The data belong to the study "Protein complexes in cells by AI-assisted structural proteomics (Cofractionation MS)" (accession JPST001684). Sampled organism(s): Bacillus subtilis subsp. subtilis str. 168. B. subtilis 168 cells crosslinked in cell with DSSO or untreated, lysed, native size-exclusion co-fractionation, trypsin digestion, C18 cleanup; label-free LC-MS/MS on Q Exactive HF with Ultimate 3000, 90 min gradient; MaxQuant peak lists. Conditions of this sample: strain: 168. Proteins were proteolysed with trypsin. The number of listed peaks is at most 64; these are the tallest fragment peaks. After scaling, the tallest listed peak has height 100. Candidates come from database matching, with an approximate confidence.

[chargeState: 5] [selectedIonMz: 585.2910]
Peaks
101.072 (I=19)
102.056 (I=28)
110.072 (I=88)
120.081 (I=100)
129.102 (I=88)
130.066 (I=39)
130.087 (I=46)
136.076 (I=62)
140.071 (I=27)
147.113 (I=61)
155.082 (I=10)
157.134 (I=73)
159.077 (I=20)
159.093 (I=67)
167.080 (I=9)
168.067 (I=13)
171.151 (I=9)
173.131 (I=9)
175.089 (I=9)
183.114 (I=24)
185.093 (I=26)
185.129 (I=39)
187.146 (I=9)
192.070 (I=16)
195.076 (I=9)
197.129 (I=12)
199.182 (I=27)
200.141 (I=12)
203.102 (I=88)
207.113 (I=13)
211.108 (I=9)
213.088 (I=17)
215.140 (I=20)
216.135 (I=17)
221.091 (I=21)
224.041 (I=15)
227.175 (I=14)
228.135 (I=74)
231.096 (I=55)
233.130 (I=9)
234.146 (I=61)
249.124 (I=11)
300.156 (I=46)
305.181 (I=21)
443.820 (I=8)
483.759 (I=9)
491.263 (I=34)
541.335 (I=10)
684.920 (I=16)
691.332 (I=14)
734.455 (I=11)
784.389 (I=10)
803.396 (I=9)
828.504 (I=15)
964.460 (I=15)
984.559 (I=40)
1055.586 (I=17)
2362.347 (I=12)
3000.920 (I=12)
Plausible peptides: {"TEEFQKNDLHLLESDRTLFDWASK": "fairly high, 90%"}
Monoisotopic mass: 2921.4196 Da
Precursor error: -0.3 ppm
Observed mass: 2921.419 Da
Residues the ladder does not order: T1-E2, E3-L11, L12-D20
Peak identities: 101.072 -> imm(Q), 102.056 -> imm(E), 110.072 -> imm(H), 120.081 -> imm(F), 129.102 -> y1-18, 130.087 -> y1-17, 147.113 -> y1, 159.093 -> imm(W), 203.102 -> a2, 213.088 -> b2-18, 216.135 -> y2-18, 231.096 -> b2, 234.146 -> y2, 305.181 -> y3, 491.263 -> y4, 784.389 -> y13^2